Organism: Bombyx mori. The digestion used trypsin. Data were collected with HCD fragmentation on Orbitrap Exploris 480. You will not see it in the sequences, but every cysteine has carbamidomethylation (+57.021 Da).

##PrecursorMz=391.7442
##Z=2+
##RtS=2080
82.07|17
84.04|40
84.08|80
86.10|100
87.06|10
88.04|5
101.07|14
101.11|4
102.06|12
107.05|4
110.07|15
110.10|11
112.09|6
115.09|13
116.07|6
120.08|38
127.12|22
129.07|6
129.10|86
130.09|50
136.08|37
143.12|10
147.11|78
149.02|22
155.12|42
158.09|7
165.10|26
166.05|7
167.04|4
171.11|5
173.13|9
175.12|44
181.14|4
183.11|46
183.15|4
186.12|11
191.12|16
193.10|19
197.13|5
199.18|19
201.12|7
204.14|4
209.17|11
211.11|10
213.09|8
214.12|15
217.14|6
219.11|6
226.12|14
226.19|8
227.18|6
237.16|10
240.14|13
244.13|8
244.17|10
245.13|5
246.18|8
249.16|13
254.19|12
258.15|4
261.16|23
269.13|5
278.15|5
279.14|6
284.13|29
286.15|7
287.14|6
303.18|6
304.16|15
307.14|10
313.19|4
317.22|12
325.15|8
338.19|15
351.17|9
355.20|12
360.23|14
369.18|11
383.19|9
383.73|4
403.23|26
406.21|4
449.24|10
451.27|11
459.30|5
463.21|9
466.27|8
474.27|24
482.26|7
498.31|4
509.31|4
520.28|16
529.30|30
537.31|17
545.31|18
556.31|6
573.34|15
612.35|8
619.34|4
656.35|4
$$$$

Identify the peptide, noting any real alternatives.
(+26.02)-KVPDAVK
Assignment confidence: 90%
Alternatives: n/a

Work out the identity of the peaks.
imm K-17 84.08
imm D 88.04
imm K 101.11
a1 127.12
y1-18 129.10
y1-17 130.09
y1 147.11
b1 155.12
a2 226.19
b2-17 237.16
y2 246.18
b2 254.19
internal PDA 284.13
y3 317.22
internal VPDA 383.19
b4-17 449.24
b4 466.27
a5 509.31
b5-17 520.28
y5 529.30
b5 537.31

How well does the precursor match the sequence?
From the calculated m/z, 391.7422, an error of +5.2 ppm follows.